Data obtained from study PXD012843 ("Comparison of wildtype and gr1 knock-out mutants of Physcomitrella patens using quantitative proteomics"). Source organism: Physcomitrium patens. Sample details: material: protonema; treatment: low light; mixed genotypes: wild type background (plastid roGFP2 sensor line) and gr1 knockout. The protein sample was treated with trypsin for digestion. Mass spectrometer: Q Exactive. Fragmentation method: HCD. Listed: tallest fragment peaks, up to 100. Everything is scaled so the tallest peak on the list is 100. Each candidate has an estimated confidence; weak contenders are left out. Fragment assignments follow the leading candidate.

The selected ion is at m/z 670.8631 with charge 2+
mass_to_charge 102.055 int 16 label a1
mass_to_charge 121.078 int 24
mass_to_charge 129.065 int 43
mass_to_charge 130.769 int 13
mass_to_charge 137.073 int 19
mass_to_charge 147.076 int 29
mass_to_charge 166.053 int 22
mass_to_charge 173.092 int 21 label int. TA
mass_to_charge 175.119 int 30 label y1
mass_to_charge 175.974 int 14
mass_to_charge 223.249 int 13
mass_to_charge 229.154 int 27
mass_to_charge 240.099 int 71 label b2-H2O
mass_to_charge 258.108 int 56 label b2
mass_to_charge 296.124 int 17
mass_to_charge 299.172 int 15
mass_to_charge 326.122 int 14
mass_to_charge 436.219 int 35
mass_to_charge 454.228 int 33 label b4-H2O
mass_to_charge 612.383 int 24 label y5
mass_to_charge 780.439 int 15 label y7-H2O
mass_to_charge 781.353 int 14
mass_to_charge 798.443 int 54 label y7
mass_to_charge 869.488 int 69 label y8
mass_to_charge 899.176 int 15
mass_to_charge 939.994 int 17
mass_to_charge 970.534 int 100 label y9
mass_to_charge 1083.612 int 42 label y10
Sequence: EQLTAEGPQLVR (very strong, 99%)
Explained intensity: 61%
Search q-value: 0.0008
From protein: Uncharacterized protein (LOC112274399, A0A2K1ISJ1)
Residues: 272-283
Residues the ladder does not order: E1-Q2, E6-G7, P8-V11